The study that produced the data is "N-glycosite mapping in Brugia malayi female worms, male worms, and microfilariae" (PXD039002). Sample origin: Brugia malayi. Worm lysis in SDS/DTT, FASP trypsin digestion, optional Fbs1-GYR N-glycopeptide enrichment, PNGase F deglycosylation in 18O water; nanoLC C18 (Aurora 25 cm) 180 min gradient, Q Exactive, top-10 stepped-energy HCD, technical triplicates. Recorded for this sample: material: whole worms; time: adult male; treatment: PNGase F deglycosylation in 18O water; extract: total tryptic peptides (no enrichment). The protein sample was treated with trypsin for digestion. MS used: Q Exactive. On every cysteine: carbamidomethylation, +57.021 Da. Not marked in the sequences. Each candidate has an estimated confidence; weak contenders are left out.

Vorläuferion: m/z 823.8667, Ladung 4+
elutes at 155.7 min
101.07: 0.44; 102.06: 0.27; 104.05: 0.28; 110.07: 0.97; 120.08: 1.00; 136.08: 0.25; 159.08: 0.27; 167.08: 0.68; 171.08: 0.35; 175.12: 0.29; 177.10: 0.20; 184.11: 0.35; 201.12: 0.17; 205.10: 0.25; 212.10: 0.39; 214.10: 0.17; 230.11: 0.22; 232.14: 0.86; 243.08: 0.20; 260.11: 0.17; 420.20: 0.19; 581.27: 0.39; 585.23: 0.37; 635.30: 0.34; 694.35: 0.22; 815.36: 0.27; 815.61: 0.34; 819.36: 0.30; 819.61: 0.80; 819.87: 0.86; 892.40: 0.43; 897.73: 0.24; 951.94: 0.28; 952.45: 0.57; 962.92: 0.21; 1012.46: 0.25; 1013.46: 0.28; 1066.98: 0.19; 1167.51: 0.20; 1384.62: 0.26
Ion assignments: {"175.12": "y(1)", "232.14": "y(2)", "581.27": "y(5)", "694.35": "y(6)", "1013.46": "y(9)", "1384.62": "y(12)", "951.94": "y(17)^2+", "1167.51": "y(21)^2+", "897.73": "y(24)^3+", "260.11": "b(2)", "243.08": "b(2)-17", "585.23": "b(5)-17", "101.07": "a(1)", "819.36": "precursor-18^4+", "819.61": "precursor-17^4+", "184.11": "int PN-28", "201.12": "int IS", "212.10": "int PN", "230.11": "int QT", "420.20": "int PNAH", "102.06": "E immonium", "104.05": "M immonium", "110.07": "H immonium", "120.08": "F immonium", "819.87": "precursor-17^4+ isotope", "952.45": "y(17)^2+ isotope"}
Best candidate: QMENVQTQAMNDPNAHVFSHSTMISFDGR [90%]
Modified residues: none
Precursor mass error: -3.6 ppm
Explained intensity: 72%
Bond coverage: 10 of 28
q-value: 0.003
Measured neutral mass: 3291.438 Da